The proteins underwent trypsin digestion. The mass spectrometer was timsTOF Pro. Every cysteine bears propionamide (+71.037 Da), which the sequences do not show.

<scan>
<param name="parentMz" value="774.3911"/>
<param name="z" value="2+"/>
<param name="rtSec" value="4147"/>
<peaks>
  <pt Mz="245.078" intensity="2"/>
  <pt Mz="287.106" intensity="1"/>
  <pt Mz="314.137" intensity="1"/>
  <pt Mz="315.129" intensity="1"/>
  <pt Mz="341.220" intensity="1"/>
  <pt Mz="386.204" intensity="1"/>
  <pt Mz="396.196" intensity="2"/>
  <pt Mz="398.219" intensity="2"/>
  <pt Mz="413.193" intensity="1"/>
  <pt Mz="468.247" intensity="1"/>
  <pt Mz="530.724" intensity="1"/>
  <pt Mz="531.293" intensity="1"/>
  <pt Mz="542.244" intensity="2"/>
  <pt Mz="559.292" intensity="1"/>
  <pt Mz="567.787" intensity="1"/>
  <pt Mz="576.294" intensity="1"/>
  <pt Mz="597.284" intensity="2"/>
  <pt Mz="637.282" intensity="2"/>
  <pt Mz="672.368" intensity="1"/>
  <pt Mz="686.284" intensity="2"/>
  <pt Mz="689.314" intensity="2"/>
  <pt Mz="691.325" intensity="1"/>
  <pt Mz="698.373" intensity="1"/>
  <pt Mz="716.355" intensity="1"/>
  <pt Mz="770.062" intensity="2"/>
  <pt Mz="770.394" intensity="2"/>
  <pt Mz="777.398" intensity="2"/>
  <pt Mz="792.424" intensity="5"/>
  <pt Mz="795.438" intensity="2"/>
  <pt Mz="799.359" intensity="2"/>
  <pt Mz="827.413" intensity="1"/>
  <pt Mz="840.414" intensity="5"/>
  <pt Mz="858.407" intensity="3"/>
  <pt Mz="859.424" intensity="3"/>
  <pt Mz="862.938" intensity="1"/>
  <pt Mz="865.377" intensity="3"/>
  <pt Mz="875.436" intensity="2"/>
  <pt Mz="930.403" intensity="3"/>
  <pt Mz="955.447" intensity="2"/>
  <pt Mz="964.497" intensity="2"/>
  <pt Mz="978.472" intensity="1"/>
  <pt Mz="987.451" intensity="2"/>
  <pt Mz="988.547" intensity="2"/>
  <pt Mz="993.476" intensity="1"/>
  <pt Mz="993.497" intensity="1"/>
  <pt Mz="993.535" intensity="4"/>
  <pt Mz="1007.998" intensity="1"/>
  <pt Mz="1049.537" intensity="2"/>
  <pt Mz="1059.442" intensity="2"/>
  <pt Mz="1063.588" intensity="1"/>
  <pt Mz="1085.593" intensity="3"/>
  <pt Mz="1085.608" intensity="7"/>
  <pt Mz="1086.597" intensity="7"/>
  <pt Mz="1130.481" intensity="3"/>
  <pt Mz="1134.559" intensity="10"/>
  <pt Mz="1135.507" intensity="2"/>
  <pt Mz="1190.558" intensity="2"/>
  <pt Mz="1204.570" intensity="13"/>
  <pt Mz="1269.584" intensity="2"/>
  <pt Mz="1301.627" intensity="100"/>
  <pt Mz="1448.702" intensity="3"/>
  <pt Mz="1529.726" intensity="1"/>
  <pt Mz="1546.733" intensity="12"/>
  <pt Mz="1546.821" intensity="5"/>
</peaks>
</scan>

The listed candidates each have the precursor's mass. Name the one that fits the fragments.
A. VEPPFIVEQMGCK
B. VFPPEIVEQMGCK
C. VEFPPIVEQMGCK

Candidate B, VFPPEIVEQMGCK.

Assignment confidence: near certain, 99%
Assigned peaks: 637.282 [y(5)+]; 865.377 [y(7)+]; 978.472 [y(8)+]; 1204.570 [y(10)+]; 1301.627 [y(11)+]; 1448.702 [y(12)+]